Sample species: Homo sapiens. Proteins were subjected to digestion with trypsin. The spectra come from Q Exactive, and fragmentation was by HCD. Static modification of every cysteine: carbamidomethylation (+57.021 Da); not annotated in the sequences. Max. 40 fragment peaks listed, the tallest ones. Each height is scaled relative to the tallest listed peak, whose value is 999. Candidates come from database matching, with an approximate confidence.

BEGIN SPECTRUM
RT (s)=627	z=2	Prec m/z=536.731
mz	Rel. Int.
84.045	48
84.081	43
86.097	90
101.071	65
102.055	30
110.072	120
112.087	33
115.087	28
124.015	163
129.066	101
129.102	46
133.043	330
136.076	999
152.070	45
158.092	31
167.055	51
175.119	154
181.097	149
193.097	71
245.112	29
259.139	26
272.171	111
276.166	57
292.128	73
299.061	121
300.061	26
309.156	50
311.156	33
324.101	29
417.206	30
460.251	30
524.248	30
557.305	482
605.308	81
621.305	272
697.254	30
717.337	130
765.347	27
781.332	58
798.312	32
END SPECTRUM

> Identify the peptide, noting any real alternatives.
AGYCPTM(ox)TR
Posterior probability: 95%
Also possible: AGYCP(ox)TMTR, probability 5%
Too few site-determining ions to place the modification firmly.

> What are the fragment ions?
101.071 is a2, 112.087 is imm. R-17, 129.066 is b2, 133.043 is imm. C(cam), 136.076 is imm. Y, 158.092 is y1-17, 175.119 is y1, 259.139 is y2-17, 276.166 is y2, 292.128 is b3, 311.156 is y5^2, 324.101 is internal YC, 460.251 is y4-64, 524.248 is y4, 557.305 is y5-64, 621.305 is y5, 717.337 is y6-64, 781.332 is y6

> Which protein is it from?
Choriogonadotropin subunit beta variant 1 (CGB1, A6NKQ9), residues 85 to 93; it is shared, with other genes numbering 3.

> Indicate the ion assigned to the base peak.
m/z 136.076, ion imm. Y, the immonium ion of tyrosine.